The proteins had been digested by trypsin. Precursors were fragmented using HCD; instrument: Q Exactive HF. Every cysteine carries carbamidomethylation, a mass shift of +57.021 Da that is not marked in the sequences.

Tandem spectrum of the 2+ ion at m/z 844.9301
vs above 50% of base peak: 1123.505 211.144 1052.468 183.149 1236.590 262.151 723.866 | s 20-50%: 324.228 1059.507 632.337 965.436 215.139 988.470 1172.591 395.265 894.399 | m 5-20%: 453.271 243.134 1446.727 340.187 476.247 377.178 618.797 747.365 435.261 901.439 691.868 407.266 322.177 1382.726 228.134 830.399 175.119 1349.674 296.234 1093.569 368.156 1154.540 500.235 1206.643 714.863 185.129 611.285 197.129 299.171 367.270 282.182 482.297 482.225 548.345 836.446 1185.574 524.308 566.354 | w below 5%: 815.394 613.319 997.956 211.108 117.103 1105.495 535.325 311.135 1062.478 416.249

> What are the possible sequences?
EIPIIASAM(+15.99)DGVVDSR
Confidence in the match: 99%
Runners-up: -

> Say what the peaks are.
175.119 = y1; 183.149 = IP-CO internal; 185.129 = IA internal; 211.144 = IP internal; 215.139 = a2; 243.134 = b2; 262.151 = y2; 322.177 = b3-H2O; 324.228 = IPI internal; 340.187 = b3; 377.178 = y3; 395.265 = PIIA internal; 435.261 = b4-H2O; 453.271 = b4; 476.247 = y4; 482.297 = PIIAS internal; 548.345 = b5-H2O; 566.354 = b5; 618.797 = y12++; 632.337 = y6; 691.868 = y14-CH4SO++; 714.863 = y14-H2O++; 723.866 = y14++; 747.365 = y7; 830.399 = y8-CH4SO; 894.399 = y8; 901.439 = y9-CH4SO; 965.436 = y9; 988.470 = y10-CH4SO; 1052.468 = y10; 1059.507 = y11-CH4SO; 1105.495 = y11-H2O; 1123.505 = y11; 1172.591 = y12-CH4SO; 1236.590 = y12; 1349.674 = y13; 1382.726 = y14-CH4SO; 1446.727 = y14

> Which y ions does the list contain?
y1, y2, y3, y4, y6, y7, y8, y9, y10, y11, y12, y13 and y14.